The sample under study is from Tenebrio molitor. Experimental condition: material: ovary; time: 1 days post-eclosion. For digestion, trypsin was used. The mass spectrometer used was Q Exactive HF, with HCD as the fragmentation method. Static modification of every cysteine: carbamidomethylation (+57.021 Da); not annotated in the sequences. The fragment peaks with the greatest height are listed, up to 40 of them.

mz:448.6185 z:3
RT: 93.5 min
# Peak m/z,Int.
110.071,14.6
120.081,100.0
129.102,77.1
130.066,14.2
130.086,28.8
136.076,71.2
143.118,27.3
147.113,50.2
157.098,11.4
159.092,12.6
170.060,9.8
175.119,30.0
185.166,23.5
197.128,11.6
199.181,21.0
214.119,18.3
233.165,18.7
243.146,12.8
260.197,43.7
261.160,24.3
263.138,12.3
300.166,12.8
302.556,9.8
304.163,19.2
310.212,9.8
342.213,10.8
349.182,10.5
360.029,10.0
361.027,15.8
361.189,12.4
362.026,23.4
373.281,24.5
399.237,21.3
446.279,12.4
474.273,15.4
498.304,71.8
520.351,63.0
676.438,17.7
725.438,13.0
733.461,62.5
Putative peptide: NKVVGLGGVFLLK [0.99]
Elemental formula: C64H110N16O15; Theoretical neutral mass: 1342.8337 Da; Mass error: +0.0 ppm; Matched intensity: 65%; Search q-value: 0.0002; Organism: Tenebrio molitor; Order not shown by the fragments: N1-K2, V4-G5
Peak labels:
m/z 120.081: immonium F
m/z 129.102: y1-H2O
m/z 498.304: b5
m/z 520.351: y4
m/z 733.461: y7
m/z 147.113: y1
m/z 260.197: y2
m/z 130.086: y1-NH3
m/z 373.281: y3
m/z 261.160: FL internal
m/z 304.163: GVF internal
m/z 233.165: FL-CO internal
m/z 214.119: GGV internal
m/z 676.438: y6
m/z 725.438: b8
m/z 243.146: b2
m/z 361.189: GGVF internal
m/z 157.098: VG internal
m/z 342.213: b3
m/z 310.212: y5++